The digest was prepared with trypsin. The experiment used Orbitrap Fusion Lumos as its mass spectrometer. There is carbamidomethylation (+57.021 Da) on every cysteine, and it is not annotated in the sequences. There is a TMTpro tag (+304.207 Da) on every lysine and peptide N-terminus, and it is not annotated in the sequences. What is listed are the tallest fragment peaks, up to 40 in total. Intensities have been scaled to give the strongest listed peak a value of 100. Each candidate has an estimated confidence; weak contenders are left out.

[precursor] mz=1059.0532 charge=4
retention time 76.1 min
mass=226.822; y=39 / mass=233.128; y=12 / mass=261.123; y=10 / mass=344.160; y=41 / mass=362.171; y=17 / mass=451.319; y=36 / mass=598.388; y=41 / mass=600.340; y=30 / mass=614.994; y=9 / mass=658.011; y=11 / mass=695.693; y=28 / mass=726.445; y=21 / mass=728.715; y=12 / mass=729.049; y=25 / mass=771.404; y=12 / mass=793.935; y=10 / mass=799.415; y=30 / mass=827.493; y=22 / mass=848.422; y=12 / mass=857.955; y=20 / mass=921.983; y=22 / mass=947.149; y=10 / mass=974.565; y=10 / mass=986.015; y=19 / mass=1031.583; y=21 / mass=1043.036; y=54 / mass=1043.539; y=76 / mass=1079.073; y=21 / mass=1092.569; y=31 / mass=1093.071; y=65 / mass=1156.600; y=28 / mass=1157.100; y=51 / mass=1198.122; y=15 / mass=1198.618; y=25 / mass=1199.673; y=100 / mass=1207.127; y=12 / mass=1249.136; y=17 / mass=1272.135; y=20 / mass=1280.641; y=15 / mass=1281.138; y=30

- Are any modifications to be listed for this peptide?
  Yes, as follows: oxidation on M19.

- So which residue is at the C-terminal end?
  Lysine, symbol K.

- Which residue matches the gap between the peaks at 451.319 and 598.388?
  The gap is 147.069, which matches phenylalanine (F), residue mass 147.068.

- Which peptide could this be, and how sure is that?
  YVEVHRPLSAEEQQNVQTM[Oxidation]PYTLPAGFTQFK (secure)

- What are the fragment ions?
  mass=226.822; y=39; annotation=? / mass=233.128; y=12; annotation=int. PY-CO / mass=261.123; y=10; annotation=int. PY / mass=344.160; y=41; annotation=int. PYT-H2O / mass=362.171; y=17; annotation=int. PYT / mass=451.319; y=36; annotation=y1 / mass=598.388; y=41; annotation=y2 / mass=600.340; y=30; annotation=y8 2+ / mass=614.994; y=9; annotation=b13 3+ / mass=658.011; y=11; annotation=? / mass=695.693; y=28; annotation=b15 3+ / mass=726.445; y=21; annotation=y3 / mass=728.715; y=12; annotation=b16 3+ / mass=729.049; y=25; annotation=b16 3+ isotope / mass=771.404; y=12; annotation=b17 3+ / mass=793.935; y=10; annotation=? / mass=799.415; y=30; annotation=? / mass=827.493; y=22; annotation=y4 / mass=848.422; y=12; annotation=? / mass=857.955; y=20; annotation=b12 2+ / mass=921.983; y=22; annotation=b13 2+ / mass=947.149; y=10; annotation=? / mass=974.565; y=10; annotation=y5 / mass=986.015; y=19; annotation=b14 2+ / mass=1031.583; y=21; annotation=y6 / mass=1043.036; y=54; annotation=b15 2+ / mass=1043.539; y=76; annotation=b15 2+ isotope / mass=1079.073; y=21; annotation=? / mass=1092.569; y=31; annotation=b16 2+ / mass=1093.071; y=65; annotation=b16 2+ isotope / mass=1156.600; y=28; annotation=b17 2+ / mass=1157.100; y=51; annotation=b17 2+ isotope / mass=1198.122; y=15; annotation=b18-H2O 2+ / mass=1198.618; y=25; annotation=b18-NH3 2+ / mass=1199.673; y=100; annotation=y8 / mass=1207.127; y=12; annotation=b18 2+ / mass=1249.136; y=17; annotation=? / mass=1272.135; y=20; annotation=b19-NH3 2+ / mass=1280.641; y=15; annotation=b19 2+ / mass=1281.138; y=30; annotation=b19 2+ isotope

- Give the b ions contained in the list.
  b12, b13, b14, b15, b16, b17, b18 and b19.